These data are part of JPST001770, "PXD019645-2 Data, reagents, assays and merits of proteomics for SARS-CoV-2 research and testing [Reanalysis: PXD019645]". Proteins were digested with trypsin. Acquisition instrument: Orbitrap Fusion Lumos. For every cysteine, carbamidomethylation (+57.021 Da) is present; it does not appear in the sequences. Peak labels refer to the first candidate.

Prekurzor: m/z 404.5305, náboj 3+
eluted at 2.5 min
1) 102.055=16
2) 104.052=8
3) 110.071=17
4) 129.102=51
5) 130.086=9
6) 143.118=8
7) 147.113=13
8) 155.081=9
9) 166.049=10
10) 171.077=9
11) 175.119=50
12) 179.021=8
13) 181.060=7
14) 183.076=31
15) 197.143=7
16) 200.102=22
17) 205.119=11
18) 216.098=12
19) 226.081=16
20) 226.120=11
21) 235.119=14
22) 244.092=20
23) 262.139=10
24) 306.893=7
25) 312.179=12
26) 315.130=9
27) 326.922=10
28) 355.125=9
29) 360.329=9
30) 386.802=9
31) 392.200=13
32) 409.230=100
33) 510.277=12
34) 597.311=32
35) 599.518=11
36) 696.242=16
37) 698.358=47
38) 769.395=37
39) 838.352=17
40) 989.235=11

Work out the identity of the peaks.
y1: 175.119
y2: 312.179
y3: 409.230
y3^2: 205.119
y4: 510.277
y5: 597.311
y6: 698.358
y7: 769.395
b2: 200.102
y3-NH3: 392.200
b2-NH3: 183.076
NE-CO internal: 216.098
NE-H2O internal: 226.081
PH internal: 235.119
NE internal: 244.092
NEA internal: 315.130
immonium E: 102.055
immonium H: 110.071

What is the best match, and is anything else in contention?
AQNEATSTPHR
P(correct): 99%

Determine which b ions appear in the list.
b2.

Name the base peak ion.
That peak, m/z 409.230, is y3: the last 3 residues (PHR), charge 1+.

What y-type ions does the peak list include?
y1, y2, y3, y4, y5, y6 and y7.

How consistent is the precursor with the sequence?
m/z calculated: 404.5303. Resulting error: +0.5 ppm.